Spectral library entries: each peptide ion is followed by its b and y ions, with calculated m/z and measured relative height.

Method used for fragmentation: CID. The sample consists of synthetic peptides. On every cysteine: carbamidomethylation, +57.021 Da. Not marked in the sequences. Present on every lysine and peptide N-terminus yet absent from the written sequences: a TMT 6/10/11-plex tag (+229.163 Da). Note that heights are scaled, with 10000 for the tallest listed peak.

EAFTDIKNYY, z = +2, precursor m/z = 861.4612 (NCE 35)
"359.213","1801" "b1"
"430.250","1700" "b2"
"577.318","1600" "b3"
"632.371","2900" "b7^2"
"678.366","700" "b4"
"689.393","6001" "b8^2"
"770.924","5200" "b9^2"
"793.393","10000" "b5"
"816.445","2000" "y4"
"906.477","1100" "b6"
"929.529","8301" "y5"
"1044.556","1200" "y6"
"1145.604","2200" "y7"
"1263.735","200" "b7"
"1292.672","1801" "y8"
"1363.710","1899" "y9"

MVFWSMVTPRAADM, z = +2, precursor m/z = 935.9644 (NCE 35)
"361.211","1200" "b1"
"460.279","1500" "b2"
"563.261","100" "y5"
"607.348","1700" "b3"
"632.794","100" "y11^2"
"660.313","2200" "y6"
"732.888","600" "b10^2"
"755.863","100" "y13^2"
"761.361","1100" "y7"
"768.407","400" "b11^2"
"793.427","1000" "b4"
"803.925","800" "b12^2"
"860.429","1000" "y8"
"861.439","10000" "b13^2"
"880.459","8501" "b5"
"991.470","600" "y9"
"1011.499","900" "b6"
"1078.502","1899" "y10"
"1110.568","1700" "b7"
"1211.615","1600" "b8"
"1264.581","1600" "y11"
"1411.650","2000" "y12"
"1510.718","1100" "y13"

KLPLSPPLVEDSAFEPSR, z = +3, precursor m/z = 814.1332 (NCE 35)
"294.218","400" "b1^2"
"350.760","800" "b2^2"
"359.204","1100" "y3"
"399.286","300" "b3^2"
"455.828","2200" "b4^2"
"488.246","300" "y4"
"499.344","3401" "b5^2"
"547.871","700" "b6^2"
"587.428","1300" "b1"
"596.397","300" "b7^2"
"635.315","700" "y5"
"652.939","2400" "b8^2"
"673.833","700" "y12^2"
"700.512","1801" "b2"
"702.473","1700" "b9^2"
"706.352","500" "y6"
"722.359","10000" "y13^2"
"765.875","100" "y14^2"
"766.994","1100" "b10^2"
"793.384","3701" "y7"
"797.565","200" "b3"
"824.508","1400" "b11^2"
"868.024","700" "b12^2"
"903.542","500" "b13^2"
"908.411","1600" "y8"
"910.649","1700" "b4"
"977.077","500" "b14^2"
"997.681","5698" "b5"
"1037.453","2400" "y9"
"1041.598","1600" "b15^2"
"1133.640","200" "b17^2"
"1136.522","1600" "y10"
"1249.606","700" "y11"
"1346.659","2200" "y12"
"1443.711","1801" "y13"
"1530.743","600" "y14"
"1740.880","400" "y16"

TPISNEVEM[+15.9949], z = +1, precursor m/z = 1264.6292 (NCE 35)
"523.207","100" "y4"
"541.355","1700" "b3"
"628.387","600" "b4"
"724.282","400" "y6"
"742.430","1100" "b5"
"871.472","4800" "b6"
"934.419","3301" "y8"
"970.541","6001" "b7"
"1099.583","10000" "b8"

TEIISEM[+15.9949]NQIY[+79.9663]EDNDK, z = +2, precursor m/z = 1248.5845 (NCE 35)
"376.276","8799" "y1"
"460.260","5498" "b2"
"491.303","2100" "y2"
"573.345","5801" "b3"
"605.346","7700" "y3"
"686.429","10000" "b4"
"720.373","3000" "y4"
"773.461","3401" "b5"
"797.837","100" "y10^2"
"849.415","3401" "y5"
"862.358","300" "y11^2"
"902.503","5400" "b6"
"905.874","200" "y12^2"
"962.416","600" "y13^2"
"1018.958","500" "y14^2"
"1049.539","3101" "b7"
"1083.479","600" "y15^2"
"1092.445","7700" "y6"
"1163.582","4099" "b8"
"1205.529","6401" "y7"
"1291.640","2300" "b9"
"1333.587","200" "y8"
"1404.724","3899" "b10"
"1447.630","2700" "y9"
"1594.666","2600" "y10"
"1647.754","1600" "b11"
"1723.708","300" "y11"
"1776.797","1700" "b12"
"1810.740","4500" "y12"
"1891.823","4199" "b13"
"1923.824","1300" "y13"